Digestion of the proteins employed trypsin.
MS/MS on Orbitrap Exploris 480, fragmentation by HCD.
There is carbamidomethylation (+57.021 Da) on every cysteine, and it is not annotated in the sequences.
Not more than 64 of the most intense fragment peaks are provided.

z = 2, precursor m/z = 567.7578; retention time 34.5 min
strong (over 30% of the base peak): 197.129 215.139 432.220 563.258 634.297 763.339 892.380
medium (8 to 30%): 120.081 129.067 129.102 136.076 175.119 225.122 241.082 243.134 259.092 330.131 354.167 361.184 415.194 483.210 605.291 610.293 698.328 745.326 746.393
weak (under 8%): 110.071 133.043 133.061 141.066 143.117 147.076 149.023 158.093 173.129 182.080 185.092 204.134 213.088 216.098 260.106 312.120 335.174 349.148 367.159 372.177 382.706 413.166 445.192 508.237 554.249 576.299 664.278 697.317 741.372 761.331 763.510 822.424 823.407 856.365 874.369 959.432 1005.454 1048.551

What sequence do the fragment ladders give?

The 2+ precursor ion, m/z 567.7578, has neutral mass 1133.501 Da.

y series, read from the C-terminus, beginning at water plus a proton (19.018):
y1 175.119: +156.101 = R
y? 361.184: +186.065 = a gap consistent with W, or A + D, or E + G
y? 432.220: +71.036 = A
y? 563.258: +131.038 = M
y? 634.297: +71.039 = A
y? 763.339: +129.042 = E
y? 892.380: +129.041 = E
y? 1005.454: +113.074 = L/I
Mass difference, last y ion to MH+: 129.05 = E

b ions: N-terminus first, starting mass one proton (1.007):
b2 243.134: +242.127 = a gap consistent with E + L/I, or K + N
b3 372.177: +129.043 = E

Result: ELEEAMA(186.065 Da)R, incomplete where a mass is shown. Read L as L or I.

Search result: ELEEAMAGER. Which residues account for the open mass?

- GE: calculated 186.064, observed 186.065
Total: 1133.502 Da calculated, 1133.501 Da from the precursor.

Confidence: 99%
Peaks accounted for:
internal AG	129.07
y1-NH3	158.09
y1	175.12
a2	215.14
b2-H2O	225.12
internal EE-H2O	241.08
b2	243.13
internal EE	259.09
internal MAG	260.11
internal EEA-H2O	312.12
internal EEA	330.13
b3-H2O	354.17
y3	361.18
b3	372.18
y4-NH3	415.19
y4	432.22
b4-H2O	483.21
b5-H2O	554.25
y5	563.26
y6	634.30
y7-H2O	745.33
y7	763.34
y8-H2O	874.37
y8	892.38
y9	1005.45